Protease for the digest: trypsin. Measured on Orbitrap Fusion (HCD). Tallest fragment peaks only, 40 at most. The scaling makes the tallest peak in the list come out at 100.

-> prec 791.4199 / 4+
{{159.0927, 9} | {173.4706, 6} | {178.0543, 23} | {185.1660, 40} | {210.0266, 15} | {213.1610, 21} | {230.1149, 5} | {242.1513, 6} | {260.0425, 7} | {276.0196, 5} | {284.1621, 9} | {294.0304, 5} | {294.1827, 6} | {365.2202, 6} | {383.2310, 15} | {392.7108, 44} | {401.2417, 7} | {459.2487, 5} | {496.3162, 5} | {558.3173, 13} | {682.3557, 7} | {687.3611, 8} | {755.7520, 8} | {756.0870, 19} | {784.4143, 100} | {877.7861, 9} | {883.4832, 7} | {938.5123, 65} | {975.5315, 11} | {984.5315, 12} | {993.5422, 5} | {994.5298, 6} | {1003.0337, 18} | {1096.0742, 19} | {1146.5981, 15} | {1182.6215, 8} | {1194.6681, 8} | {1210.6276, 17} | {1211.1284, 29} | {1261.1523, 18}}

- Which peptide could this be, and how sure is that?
  VISTIQTGATWEPLGREEPLTVPEVHFR
Probability correct: 0.99
Close rivals: none

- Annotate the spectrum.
  459.2487 y3
558.3173 y4
687.3611 y5
784.4143 y6
392.7108 y6^2
883.4832 y7
984.5315 y8
1194.6681 y10
938.5123 y16^2
1003.0337 y17^2
1096.0742 y18^2
1146.5981 y19^2
1210.6276 y21^2
1261.1523 y22^2
213.1610 b2
401.2417 b4
994.5298 y17-NH3^2
383.2310 b4-H2O
496.3162 b5-H2O
185.1660 a2
230.1149 int QT
242.1513 int IQ
682.3557 int PLGREE
159.0927 imm(W)
1211.1284 y21^2 13C

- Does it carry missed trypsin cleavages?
  Missed cleavages: 1; C-terminal to R16.

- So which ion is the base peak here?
  What appears at m/z 784.4143 is y6, namely the last 6 residues (PEVHFR), charge 1+.

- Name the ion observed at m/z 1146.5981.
  The signal at m/z 1146.5981 corresponds to y19^2, namely the last 19 residues (TWEPLGREEPLTVPEVHFR), charge 2+.

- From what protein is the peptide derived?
  Hydrazine synthase subunit gamma (kuste2860, Q1Q0T3, Kuenenia stuttgartiensis), residues 44 to 71 (shared; other genes: 1).